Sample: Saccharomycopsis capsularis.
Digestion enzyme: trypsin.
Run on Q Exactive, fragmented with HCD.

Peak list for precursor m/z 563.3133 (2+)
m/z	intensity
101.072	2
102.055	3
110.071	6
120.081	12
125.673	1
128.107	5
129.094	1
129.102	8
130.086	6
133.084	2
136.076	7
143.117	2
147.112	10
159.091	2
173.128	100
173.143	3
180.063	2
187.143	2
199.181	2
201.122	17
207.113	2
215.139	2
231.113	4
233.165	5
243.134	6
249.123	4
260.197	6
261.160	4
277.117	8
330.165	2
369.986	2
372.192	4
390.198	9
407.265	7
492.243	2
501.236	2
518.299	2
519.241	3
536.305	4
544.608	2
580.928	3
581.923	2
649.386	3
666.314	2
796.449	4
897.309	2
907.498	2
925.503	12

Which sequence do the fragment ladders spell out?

Charge 2+ and m/z 563.3133 put the neutral mass of the precursor at 1124.612 Da.

Reading the y ions from the C-terminus, with water plus a proton (19.018) as the start:
y1 147.112: +128.094 = K
y2 260.197: +113.085 = L/I
y3 407.265: +147.068 = F
y4 536.305: +129.040 = E
y5 649.386: +113.081 = L/I
y6 796.449: +147.063 = F
y7 925.503: +129.054 = E
Gap from the last y ion to MH+: 200.12 = a gap, perhaps L/I + S, or T + V

Series: b; read from: N-terminus; start: a proton (1.007):
b2 201.122: +200.115 = a gap, perhaps L/I + S, or T + V
b3 330.165: +129.043 = E

Reading, N- to C-terminus: (200.115 Da)EFLEFLK (unresolved stretches are given as masses). Any L could be I.

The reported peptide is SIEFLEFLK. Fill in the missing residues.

200.115 = SI (calculated 200.116)
The peptide's calculated mass is 1124.612 Da.

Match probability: 0.99
Fragment matches: y1 at 147.112 | y2 at 260.197 | y3 at 407.265 | y4 at 536.305 | y5 at 649.386 | y6 at 796.449 | y7 at 925.503 | b2 at 201.122 | b3 at 330.165 | y1-H2O at 129.102 | y1-NH3 at 130.086 | y4-H2O at 518.299 | y7-H2O at 907.498 | a2 at 173.128 | int IE-CO at 215.139 | int FL-CO at 233.165 | int IE at 243.134 | int EF-CO at 249.123 | int FL at 261.160 | int EF at 277.117 | int IEF-H2O at 372.192 | int IEF at 390.198 | int EFLE at 519.241 | imm(E) at 102.055 | imm(F) at 120.081